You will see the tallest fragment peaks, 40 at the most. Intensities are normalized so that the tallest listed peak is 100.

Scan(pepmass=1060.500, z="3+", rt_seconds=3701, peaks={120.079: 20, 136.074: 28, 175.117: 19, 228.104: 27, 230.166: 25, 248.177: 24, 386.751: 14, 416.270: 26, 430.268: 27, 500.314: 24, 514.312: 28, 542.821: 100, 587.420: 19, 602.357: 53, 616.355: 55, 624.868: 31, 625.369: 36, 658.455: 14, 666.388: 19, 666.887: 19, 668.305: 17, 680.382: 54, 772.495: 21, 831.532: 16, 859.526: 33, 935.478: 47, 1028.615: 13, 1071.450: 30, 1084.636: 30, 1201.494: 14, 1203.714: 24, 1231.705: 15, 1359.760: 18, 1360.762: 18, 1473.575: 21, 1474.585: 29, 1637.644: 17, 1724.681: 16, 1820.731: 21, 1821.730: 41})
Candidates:
#1 (+229.16)-K(+229.16)ANSPAGFQPSYGSEEGTNMGSWYR: 90%
PTMs: a TMT 6/10/11-plex tag on the N-terminus and a TMT 6/10/11-plex tag on K1
Elemental formula: C134[13C]8H209N35[15N]2O44S
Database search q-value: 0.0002
From protein: G-protein coupled receptor-associated sorting protein 1 (Gprasp1, Q5U4C1)
Precursor neutral mass: 3178.478 Da
Residues whose order the peaks leave open: P5-A6, P10-Y12, G13-E16, G17-M20, G21-Y24
Assignments: 542.82: b7++, 616.36: b8++, 680.38: b9++, 1821.73: y16 isotope, 859.53: b4, 1084.64: b7, 1071.45: y9, 1474.59: y13 isotope, 514.31: b6++, 136.07: immonium Y, 430.27: b4++, 230.17: tag ion, 1203.71: a8, 772.50: b3, 1820.73: y16, 1473.58: y13, 120.08: immonium F, 175.12: y1, 587.42: b1, 1360.76: b9 isotope, 1359.76: b9, 668.31: y5, 831.53: a4, 1231.71: b8, 386.75: b3++, 658.46: b2

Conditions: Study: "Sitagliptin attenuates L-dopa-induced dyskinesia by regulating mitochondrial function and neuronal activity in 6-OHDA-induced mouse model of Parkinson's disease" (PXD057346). Sample species: Mus musculus. Sample conditions: run type: fraction series; material: striatum; mixed conditions: vehicle + L-dopa and sitagliptin + L-dopa; fraction: fraction 07. Peptides were generated by digestion with trypsin. Fragmentation by HCD; spectra measured on Orbitrap Exploris 240.